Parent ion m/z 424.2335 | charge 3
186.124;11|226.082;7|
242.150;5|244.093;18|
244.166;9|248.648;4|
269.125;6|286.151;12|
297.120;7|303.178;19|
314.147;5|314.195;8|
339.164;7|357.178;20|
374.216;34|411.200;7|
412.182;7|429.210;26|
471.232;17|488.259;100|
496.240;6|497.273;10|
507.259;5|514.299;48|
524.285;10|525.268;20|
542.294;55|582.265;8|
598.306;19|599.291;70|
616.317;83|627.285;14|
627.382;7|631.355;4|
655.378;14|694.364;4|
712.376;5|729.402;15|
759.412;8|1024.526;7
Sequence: GKNEIIQNAQR
Match confidence: secure, 99%
Modifications: none; Calculated mass: 1269.6789 Da; Matched intensity: 84%; Bond coverage: 7 of 10; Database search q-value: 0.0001; Protein: DNA-directed RNA polymerase II subunit RPB1 (RPO21, P04050); Residues: 1002-1012; Precursor neutral mass: 1269.679 Da
Peaks accounted for: y4 (488.259) | y5 (616.317) | y5-NH3 (599.291) | b5 (542.294) | a5 (514.299) | y3 (374.216) | b4 (429.210) | NEI internal (357.178) | b5-NH3 (525.268) | y2 (303.178) | NE internal (244.093) | y4-NH3 (471.232) | y6 (729.402) | b6 (655.378) | y2-NH3 (286.151) | b2 (186.124) | b5-H2O (524.285) | NE-H2O internal (226.082) | a6 (627.382) | b4-H2O (411.200) | NEI-H2O internal (339.164) | b4-NH3 (412.182) | QNA internal (314.147) | IQ internal (242.150) | y6-NH3 (712.376)

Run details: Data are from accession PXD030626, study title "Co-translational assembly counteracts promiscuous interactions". Sample: Saccharomyces cerevisiae. Sample conditions: material: affinity pull-down eluate. Peptides were produced with trypsin as the protease. Measured on Orbitrap Fusion Lumos. Fragment m/z values are singly charged equivalents where a charge could be assigned, and as recorded otherwise.